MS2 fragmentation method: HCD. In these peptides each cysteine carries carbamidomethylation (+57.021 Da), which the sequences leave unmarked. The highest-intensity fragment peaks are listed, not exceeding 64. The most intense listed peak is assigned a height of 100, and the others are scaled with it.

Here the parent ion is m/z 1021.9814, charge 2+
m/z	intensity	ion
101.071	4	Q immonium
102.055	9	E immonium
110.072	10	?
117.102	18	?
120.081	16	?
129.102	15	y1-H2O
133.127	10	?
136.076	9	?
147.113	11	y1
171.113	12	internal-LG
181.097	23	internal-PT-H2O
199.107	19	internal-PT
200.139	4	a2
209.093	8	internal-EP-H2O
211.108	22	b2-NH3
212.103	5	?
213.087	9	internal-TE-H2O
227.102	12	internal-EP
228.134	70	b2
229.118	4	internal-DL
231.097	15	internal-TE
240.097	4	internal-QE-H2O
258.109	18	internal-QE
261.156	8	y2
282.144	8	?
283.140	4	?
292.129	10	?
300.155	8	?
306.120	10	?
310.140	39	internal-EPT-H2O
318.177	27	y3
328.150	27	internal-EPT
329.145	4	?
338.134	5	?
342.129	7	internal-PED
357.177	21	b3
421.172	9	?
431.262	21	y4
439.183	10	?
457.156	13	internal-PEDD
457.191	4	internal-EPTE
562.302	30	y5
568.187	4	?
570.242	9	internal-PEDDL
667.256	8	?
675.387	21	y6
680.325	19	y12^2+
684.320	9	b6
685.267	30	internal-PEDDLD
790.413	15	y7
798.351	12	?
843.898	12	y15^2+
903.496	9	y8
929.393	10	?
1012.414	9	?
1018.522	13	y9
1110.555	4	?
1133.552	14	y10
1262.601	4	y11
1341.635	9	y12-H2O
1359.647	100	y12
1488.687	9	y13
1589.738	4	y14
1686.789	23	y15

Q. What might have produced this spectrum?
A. VQEPTEPEDDLDIMLGNK
ID confidence: firm

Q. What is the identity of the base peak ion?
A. m/z 1359.647 = y12; the last 12 residues (PEDDLDIMLGNK), charge 1+.

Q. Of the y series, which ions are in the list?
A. y1, y2, y3, y4, y5, y6, y7, y8, y9, y10, y11, y12, y13, y14 and y15.